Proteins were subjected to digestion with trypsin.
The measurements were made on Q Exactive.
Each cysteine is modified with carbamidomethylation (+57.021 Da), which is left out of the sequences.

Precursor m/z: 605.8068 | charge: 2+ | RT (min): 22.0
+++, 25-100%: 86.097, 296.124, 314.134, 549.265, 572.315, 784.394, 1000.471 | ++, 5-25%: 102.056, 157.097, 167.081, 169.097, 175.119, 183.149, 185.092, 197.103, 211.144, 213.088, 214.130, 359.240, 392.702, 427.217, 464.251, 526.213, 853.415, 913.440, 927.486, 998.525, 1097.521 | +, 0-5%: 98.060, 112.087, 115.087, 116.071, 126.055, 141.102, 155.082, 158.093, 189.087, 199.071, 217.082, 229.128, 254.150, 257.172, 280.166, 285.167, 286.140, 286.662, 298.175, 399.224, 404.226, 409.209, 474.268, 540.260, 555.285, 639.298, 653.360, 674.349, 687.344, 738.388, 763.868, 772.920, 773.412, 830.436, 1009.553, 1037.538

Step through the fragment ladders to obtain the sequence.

A neutral mass of 1209.599 Da follows from the precursor at m/z 605.8068 with charge 2+.

Reading the y ions from the C-terminus, with water plus a proton (19.018) as the start:
y1 175.119: +156.101 = R
y3 404.226: +229.107 = a gap that may be Q + T (this step gives no order)
y5 572.315: +168.089 = a gap that may be A + P (this step gives no order)
y6 687.344: +115.029 = D
y7 784.394: +97.050 = P
y8 913.440: +129.046 = E
y9 1000.471: +87.031 = S
y10 1097.521: +97.050 = P
Going from the last y ion to the whole peptide (MH+): 113.09 = L/I

b ions, from the N-terminus, starting at a proton (1.007):
b2 211.144: +210.137 = a gap that may be L/I + P (this step gives no order)
b3 298.175: +87.031 = S
b4 427.217: +129.042 = E
b6 639.298: +212.081 = a gap that may be D + P (this step gives no order)

From these steps alone: LPSEPD{168.089}{229.107}R. Mass does not tell L from I, so L stands for either.

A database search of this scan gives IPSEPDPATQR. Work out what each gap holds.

The gap of 168.089 is PA, calculated 168.090.
The gap of 229.107 is TQ, calculated 229.106.
Total: 1209.599 Da calculated, 1209.599 Da from the precursor.

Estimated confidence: near certain, 99%
Peak assignments:
immonium L/I 86.097
immonium E 102.056
immonium R-17 112.087
int(PA-28) 141.102
int(PS-28) 157.097
y1-17 158.093
int(PS-18) 167.081
int(PA) 169.097
y1 175.119
a2 183.149
int(PS) 185.092
int(SE-28) 189.087
int(SE-18) 199.071
b2 211.144
int(PD) 213.088
int(SE) 217.082
b3-18 280.166
y5(2+) 286.662
int(PSE-18) 296.124
b3 298.175
int(PSE) 314.134
y7(2+) 392.702
a4 399.224
y3 404.226
b4-18 409.209
b4 427.217
int(PSEPD) 526.213
y10-18(2+) 540.260
y10(2+) 549.265
y5-17 555.285
y5 572.315
b6 639.298
y6 687.344
y7 784.394
y8 913.440
y9 1000.471
y10 1097.521
Probably mixed in: GRAPGVAEDIAR, charge 2, m/z 606.33; its peaks: b2 214.130, b3 285.167, y3 359.240, y4 474.268, y6 674.349, b8 738.388, y7 773.412, y8 830.436, b9 853.415, y9 927.486, y10 998.525, b11 1037.538